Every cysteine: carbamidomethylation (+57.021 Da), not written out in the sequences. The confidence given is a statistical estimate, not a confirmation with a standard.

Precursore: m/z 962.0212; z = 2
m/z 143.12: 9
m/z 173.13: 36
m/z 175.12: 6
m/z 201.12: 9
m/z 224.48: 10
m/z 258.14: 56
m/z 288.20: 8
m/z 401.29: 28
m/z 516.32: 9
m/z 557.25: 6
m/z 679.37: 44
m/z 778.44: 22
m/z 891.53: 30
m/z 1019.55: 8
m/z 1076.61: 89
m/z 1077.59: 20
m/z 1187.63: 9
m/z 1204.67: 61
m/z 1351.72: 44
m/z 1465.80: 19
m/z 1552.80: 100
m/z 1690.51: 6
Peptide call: SIGISNFQGQLVYDLLR
Reliability: very high, 99%
Runners-up: none
Modifications: none | Formula: C87H139N23O26 | Backbone bonds with an ion: 14 of 16 | Species: Verticillium dahliae | Measured neutral mass: 1922.028 Da | Residues whose order the peaks leave open: S1-I2, G9-Q10
Interpreted peaks: a2 173.13; y1 175.12; b2 201.12; b3 258.14; y2 288.20; y3 401.29; y4 516.32; y5 679.37; y6 778.44; y7 891.53; y9 1076.61; y10-NH3 1187.63; y10 1204.67; y11 1351.72; y12 1465.80; y13 1552.80

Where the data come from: The sample is from Verticillium dahliae JR2. The study characterises the four velvet proteins of the plant-pathogenic fungus Verticillium dahliae (Vel1, Vel2, Vel3, Vos1) in development, secondary metabolism and tomato infection. For the proteomics part, GFP-tagged velvet proteins were affinity-purified from vegetative mycelium with GFP-Trap beads and compared with free GFP and wild-type controls to find interaction partners. Experimental condition: strain: JR2; material: mycelium; medium: potato dextrose medium; time: 72 h growth; extract: GFP-Trap affinity pull-down. Protein cleavage by trypsin. Instrument for these spectra: Q Exactive HF. Note that fragments of known charge are reported as if singly charged.